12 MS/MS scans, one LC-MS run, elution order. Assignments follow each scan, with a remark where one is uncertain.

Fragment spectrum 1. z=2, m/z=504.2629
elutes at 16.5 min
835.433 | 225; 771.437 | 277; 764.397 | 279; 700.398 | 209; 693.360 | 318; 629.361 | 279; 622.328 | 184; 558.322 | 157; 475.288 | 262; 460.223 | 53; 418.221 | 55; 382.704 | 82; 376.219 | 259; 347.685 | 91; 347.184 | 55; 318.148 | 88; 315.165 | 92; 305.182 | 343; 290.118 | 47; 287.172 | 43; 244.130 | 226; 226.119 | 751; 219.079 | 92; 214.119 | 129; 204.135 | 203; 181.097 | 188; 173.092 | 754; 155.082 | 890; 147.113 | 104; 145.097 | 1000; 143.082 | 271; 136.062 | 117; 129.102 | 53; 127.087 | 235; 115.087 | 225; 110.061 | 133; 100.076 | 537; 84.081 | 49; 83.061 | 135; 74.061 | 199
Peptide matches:
#1 ATAAAM(+15.99)VATGK (very high)
Precursor error: -0.5 ppm
Fragment annotation: 145.097 = a2, 155.082 = b2-H2O, 173.092 = b2, 226.119 = b3-H2O, 305.182 = y3, 693.360 = y7, 629.361 = y7-CH4SO, 764.397 = y8, 771.437 = y9-CH4SO, 143.082 = internal AA, 475.288 = y5, 376.219 = y4, 244.130 = b3, 115.087 = internal AA-CO, 835.433 = y9, 700.398 = y8-CH4SO, 204.135 = y2, 74.061 = imm(T), 622.328 = y6, 558.322 = y6-CH4SO, 214.119 = internal AAA, 147.113 = y1, 219.079 = internal AM(+15.99), 315.165 = b4, 318.148 = internal AM(+15.99)V, 382.704 = y8^2, 418.221 = y9^2, 347.184 = y7^2, 129.102 = y1-H2O, 84.081 = imm(K-NH3), 290.118 = internal AAM(+15.99), 287.172 = y3-H2O

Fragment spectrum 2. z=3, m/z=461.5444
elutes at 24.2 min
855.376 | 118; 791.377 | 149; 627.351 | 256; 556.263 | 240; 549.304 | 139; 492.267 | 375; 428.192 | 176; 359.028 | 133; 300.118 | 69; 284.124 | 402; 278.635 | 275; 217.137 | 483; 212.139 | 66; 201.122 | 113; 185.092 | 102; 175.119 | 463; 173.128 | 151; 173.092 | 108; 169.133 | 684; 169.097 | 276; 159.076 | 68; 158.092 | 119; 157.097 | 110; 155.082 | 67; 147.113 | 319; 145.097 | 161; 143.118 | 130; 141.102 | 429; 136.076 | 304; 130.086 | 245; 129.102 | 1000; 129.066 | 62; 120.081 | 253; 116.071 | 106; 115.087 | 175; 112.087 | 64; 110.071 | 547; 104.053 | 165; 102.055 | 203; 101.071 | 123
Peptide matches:
#1 IMPADPSDPM(+15.99)HR (high)
Precursor error: -0.4 ppm
Fragment annotation: 110.071 = imm(H), 217.137 = a2, 175.119 = y1, 284.124 = internal PAD, 492.267 = y4-CH4SO, 278.635 = y4^2, 556.263 = y4, 428.192 = y7^2, 104.053 = imm(M), 791.377 = y7-CH4SO, 158.092 = y1-NH3, 855.376 = y7, 300.118 = internal DPS, 112.087 = imm(R-NH3)

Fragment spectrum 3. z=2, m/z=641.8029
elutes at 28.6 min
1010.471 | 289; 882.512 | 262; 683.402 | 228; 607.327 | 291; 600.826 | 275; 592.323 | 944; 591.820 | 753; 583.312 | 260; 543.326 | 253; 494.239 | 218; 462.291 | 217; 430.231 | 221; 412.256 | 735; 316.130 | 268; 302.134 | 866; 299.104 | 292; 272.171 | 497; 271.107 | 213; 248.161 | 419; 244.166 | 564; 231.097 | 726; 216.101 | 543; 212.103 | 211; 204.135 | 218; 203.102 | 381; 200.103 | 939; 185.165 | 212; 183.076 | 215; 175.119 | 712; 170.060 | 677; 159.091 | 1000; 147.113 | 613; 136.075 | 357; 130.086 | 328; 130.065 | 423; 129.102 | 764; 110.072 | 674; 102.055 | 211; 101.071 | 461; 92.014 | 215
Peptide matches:
#1 WEQM(+15.99)TETITK (high)
Precursor error: +0.1 ppm
Fragment annotation: 159.091 = imm(W), 129.102 = y1-H2O, 147.113 = y1, 101.071 = imm(Q), 248.161 = y2, 130.086 = y1-NH3, 316.130 = b2, 462.291 = y4, 102.055 = imm(E)

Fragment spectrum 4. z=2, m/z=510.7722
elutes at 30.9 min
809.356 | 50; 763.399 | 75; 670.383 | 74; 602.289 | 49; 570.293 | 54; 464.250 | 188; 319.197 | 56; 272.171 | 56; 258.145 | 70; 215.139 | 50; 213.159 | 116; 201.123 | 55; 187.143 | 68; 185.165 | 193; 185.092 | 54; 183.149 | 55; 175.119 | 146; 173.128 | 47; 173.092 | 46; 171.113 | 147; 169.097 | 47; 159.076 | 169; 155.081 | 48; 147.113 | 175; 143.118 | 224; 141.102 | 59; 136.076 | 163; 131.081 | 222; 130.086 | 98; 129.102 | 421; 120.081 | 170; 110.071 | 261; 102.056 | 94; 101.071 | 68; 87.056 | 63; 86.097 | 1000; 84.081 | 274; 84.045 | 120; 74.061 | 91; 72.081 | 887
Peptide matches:
#1 SAVAEVPGYK (high)
Precursor error: +1.1 ppm
Fragment annotation: 72.081 = imm(V), 129.102 = y1-H2O, 84.081 = imm(K-NH3), 131.081 = a2, 464.250 = y4, 147.113 = y1, 159.076 = b2, 136.076 = imm(Y), 84.045 = imm(E-H2O), 130.086 = y1-NH3, 102.056 = imm(E), 763.399 = y7, 258.145 = b3

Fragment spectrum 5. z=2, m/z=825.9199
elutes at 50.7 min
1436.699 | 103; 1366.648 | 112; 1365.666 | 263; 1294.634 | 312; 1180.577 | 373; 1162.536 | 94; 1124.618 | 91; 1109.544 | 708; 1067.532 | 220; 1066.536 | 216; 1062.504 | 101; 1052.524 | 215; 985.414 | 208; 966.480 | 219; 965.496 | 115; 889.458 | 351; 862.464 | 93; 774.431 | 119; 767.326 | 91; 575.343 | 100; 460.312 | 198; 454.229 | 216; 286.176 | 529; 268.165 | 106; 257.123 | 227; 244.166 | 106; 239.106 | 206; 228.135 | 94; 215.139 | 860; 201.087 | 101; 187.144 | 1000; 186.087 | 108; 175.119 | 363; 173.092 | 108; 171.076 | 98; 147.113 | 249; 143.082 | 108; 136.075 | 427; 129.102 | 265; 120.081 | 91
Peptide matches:
#1 TLAANAGYDAQDSIIK (very high)
Precursor error: -0.5 ppm
Fragment annotation: 187.144 = a2, 215.139 = b2, 1109.544 = y10, 286.176 = b3, 136.075 = imm(Y), 1180.577 = y11, 889.458 = y8, 1294.634 = y12, 129.102 = y1-H2O, 1365.666 = y13, 147.113 = y1, 257.123 = internal AAN, 454.229 = b5-NH3, 1052.524 = y9, 460.312 = y4, 774.431 = y7, 186.087 = internal AN, 143.082 = internal AA, 268.165 = b3-H2O, 1436.699 = y14, 575.343 = y5

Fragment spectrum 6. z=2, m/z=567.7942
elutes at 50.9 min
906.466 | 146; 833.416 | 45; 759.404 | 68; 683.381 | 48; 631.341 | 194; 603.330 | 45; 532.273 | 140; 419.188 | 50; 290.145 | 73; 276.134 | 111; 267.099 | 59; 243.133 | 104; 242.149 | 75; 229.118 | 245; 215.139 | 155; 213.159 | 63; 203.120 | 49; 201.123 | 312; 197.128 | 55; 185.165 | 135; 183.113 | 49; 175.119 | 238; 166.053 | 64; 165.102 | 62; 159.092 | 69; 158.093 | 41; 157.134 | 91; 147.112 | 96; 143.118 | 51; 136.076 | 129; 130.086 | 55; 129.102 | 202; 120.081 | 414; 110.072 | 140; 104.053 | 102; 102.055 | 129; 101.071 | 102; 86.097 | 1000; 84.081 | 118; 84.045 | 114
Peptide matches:
#1 VEFQVIEDR (very high)
Precursor error: +1.9 ppm
Fragment annotation: 86.097 = imm(L/I), 120.081 = imm(F), 201.123 = a2, 229.118 = b2, 175.119 = y1, 631.341 = y5, 215.139 = internal IE-CO, 906.466 = y7, 532.273 = y4, 185.165 = internal VI-CO, 102.055 = imm(E), 84.045 = imm(E-H2O), 276.134 = internal FQ, 243.133 = internal IE, 101.071 = imm(Q), 290.145 = y2, 759.404 = y6, 213.159 = internal VI, 419.188 = y3, 158.093 = y1-NH3

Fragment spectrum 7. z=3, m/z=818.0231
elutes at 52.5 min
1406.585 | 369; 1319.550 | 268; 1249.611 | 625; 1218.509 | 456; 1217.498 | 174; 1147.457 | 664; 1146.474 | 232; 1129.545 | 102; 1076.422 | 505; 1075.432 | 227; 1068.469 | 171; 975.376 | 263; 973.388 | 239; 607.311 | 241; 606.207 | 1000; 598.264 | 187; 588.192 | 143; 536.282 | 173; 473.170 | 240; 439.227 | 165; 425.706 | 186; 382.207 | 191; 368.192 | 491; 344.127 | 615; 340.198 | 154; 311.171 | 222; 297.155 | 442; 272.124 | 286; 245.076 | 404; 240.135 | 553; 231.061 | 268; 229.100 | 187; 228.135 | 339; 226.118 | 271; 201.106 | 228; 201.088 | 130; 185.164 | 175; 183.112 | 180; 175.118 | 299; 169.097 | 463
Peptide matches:
#1 DDAPAAAAAADATGAPAAPAAGAPMDED (low)
Fragment annotation: 606.207 = y5, 245.076 = y2-H2O, 231.061 = b2, 973.388 = y10, 588.192 = y5-H2O

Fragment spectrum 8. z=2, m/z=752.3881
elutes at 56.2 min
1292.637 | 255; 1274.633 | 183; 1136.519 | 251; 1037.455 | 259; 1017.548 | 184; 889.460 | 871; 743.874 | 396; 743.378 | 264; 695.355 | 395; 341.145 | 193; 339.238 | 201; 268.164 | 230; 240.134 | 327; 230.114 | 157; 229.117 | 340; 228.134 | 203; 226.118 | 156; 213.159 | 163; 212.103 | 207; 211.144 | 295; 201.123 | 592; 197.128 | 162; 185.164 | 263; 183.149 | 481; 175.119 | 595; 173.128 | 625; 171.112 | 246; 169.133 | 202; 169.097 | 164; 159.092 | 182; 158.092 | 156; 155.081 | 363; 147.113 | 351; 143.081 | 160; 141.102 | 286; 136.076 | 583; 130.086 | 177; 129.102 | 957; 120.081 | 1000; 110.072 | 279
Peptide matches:
#1 QTGAEKPLMEIMR (high)
Precursor error: +2.1 ppm
Fragment annotation: 889.460 = y7, 175.119 = y1, 743.874 = precursor-NH3^2, 743.378 = precursor-H2O^2, 212.103 = b2-H2O, 339.238 = internal KPL, 341.145 = b4-NH3, 1017.548 = y8, 230.114 = b2, 158.092 = y1-NH3

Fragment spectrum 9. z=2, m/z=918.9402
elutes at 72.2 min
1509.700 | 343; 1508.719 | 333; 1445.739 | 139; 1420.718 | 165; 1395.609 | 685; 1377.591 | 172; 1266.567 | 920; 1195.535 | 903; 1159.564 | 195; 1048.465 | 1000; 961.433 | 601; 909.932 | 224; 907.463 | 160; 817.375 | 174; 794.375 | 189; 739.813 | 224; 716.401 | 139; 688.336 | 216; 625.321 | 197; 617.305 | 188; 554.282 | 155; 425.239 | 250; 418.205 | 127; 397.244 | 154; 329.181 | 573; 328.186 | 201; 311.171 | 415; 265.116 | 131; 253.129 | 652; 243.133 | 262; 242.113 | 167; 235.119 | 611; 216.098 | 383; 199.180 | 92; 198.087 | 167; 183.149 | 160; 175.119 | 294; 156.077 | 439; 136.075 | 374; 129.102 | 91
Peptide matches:
#1 QSLLEAFSGSEAAQNER (very high)
Precursor error: +0.5 ppm
Fragment annotation: 1048.465 = y10, 1266.567 = y12, 1195.535 = y11, 1395.609 = y13, 961.433 = y9, 329.181 = b3, 311.171 = b3-H2O, 216.098 = b2, 1508.719 = y14, 175.119 = y1, 243.133 = internal LE, 425.239 = b4-NH3, 909.932 = precursor-H2O^2, 688.336 = y6, 625.321 = b6-NH3, 617.305 = y5, 817.375 = y7, 1377.591 = y13-H2O, 198.087 = b2-H2O, 554.282 = b5-NH3, 418.205 = y3

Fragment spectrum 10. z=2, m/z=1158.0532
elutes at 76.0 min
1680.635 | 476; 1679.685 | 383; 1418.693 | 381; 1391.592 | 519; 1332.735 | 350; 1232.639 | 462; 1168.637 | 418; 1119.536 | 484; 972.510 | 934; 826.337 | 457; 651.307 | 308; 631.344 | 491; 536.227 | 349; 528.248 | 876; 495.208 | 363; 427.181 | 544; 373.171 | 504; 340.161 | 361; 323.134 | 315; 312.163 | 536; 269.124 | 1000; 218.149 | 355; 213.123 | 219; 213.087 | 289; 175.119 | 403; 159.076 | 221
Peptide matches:
#1 GPNAPDVDMSVLM(+15.99)GANVANEVAK (high)
Precursor error: -0.6 ppm
Fragment annotation: 269.124 = b3, 972.510 = y10, 427.181 = internal PDVD, 631.344 = y6, 1119.536 = y11, 1232.639 = y12, 1168.637 = y12-CH4SO, 340.161 = b4, 218.149 = y2, 323.134 = b4-NH3, 651.307 = b7

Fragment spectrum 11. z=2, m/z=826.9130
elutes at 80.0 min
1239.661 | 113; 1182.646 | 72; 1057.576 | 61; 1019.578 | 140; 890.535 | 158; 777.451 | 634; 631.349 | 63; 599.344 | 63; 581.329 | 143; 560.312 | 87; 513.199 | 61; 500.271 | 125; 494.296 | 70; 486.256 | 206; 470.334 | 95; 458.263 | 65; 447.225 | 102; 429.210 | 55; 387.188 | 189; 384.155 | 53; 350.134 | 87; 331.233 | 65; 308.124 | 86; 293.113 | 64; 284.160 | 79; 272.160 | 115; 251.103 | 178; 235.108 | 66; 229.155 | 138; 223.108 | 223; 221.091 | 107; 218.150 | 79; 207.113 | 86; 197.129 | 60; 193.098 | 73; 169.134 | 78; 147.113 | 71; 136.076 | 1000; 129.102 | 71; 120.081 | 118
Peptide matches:
#1 YSYGYEIPVSYLAK (very high)
Precursor error: -1.2 ppm
Fragment annotation: 136.076 = imm(Y), 777.451 = y7, 223.108 = a2, 251.103 = b2, 890.535 = y8, 581.329 = y5, 1019.578 = y9, 1239.661 = y11, 221.091 = internal YG, 447.225 = internal PVSY, 350.134 = internal GYE, 308.124 = internal SYG, 218.150 = y2, 284.160 = internal PVS, 169.134 = internal PV-CO, 193.098 = internal YG-CO, 1182.646 = y10, 129.102 = y1-H2O, 147.113 = y1, 494.296 = y4, 331.233 = y3, 293.113 = internal YE, 631.349 = internal PVSYLA, 513.199 = internal YGYE, 197.129 = internal PV, 384.155 = internal YGY

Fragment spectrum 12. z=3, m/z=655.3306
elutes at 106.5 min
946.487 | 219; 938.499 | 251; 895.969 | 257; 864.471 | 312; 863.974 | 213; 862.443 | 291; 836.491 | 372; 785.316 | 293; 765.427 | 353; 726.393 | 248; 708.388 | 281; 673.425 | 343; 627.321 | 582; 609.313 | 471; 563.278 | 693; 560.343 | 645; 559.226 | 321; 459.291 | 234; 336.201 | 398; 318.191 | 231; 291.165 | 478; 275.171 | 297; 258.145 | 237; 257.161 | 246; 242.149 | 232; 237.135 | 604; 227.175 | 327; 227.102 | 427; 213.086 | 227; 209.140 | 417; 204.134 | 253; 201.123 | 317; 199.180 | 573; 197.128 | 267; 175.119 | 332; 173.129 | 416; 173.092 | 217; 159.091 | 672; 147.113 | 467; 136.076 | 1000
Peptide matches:
#1 WAWDPELTEYITAIQK (very high)
Precursor error: -1.4 ppm
Fragment annotation: 136.076 = imm(Y), 159.091 = imm(W), 560.343 = y5, 147.113 = y1, 836.491 = y7, 673.425 = y6, 559.226 = b4, 275.171 = y2, 785.316 = b6, 257.161 = y2-H2O, 258.145 = y2-NH3, 459.291 = y4

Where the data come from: The sample was prepared from Phaeocystis antarctica. For digestion, trypsin was used. Instrument of acquisition: Q Exactive.